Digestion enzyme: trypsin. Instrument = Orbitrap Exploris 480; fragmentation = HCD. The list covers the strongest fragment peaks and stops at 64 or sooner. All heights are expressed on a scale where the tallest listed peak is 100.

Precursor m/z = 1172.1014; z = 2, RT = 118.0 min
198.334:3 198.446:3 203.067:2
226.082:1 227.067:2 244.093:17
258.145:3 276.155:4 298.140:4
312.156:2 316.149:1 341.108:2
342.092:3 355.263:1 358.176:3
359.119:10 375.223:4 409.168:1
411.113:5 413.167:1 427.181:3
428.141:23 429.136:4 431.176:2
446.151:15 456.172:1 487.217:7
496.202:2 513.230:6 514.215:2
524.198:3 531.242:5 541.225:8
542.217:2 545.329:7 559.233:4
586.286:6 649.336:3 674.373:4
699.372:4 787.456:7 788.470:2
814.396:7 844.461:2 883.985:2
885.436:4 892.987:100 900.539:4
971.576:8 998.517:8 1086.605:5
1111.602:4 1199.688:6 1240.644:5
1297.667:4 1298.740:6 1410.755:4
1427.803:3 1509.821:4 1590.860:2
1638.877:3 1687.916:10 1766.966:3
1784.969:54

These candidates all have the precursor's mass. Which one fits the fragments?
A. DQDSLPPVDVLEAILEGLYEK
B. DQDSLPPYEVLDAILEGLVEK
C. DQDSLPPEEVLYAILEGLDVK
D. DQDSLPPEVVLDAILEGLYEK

B, i.e. DQDSLPPYEVLDAILEGLVEK.

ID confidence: 99%
Ion assignments: 203.067 (internal DS) | 226.082 (b2-H2O) | 227.067 (b2-NH3) | 244.093 (b2) | 258.145 (y2-H2O) | 276.155 (y2) | 298.140 (internal DSL-H2O) | 316.149 (internal DSL) | 341.108 (b3-H2O) | 342.092 (b3-NH3) | 358.176 (internal PPY) | 359.119 (b3) | 375.223 (y3) | 428.141 (b4-H2O) | 446.151 (b4) | 487.217 (internal PPYE) | 531.242 (a5) | 541.225 (b5-H2O) | 545.329 (y5) | 559.233 (b5) | 586.286 (internal PPYEV) | 674.373 (y6) | 699.372 (internal PPYEVL) | 787.456 (y7) | 844.461 (y15^2) | 883.985 (y16-H2O^2) | 892.987 (y16^2) | 900.539 (y8) | 971.576 (y9) | 1086.605 (y10) | 1199.688 (y11) | 1427.803 (y13) | 1590.860 (y14) | 1687.916 (y15) | 1766.966 (y16-H2O) | 1784.969 (y16)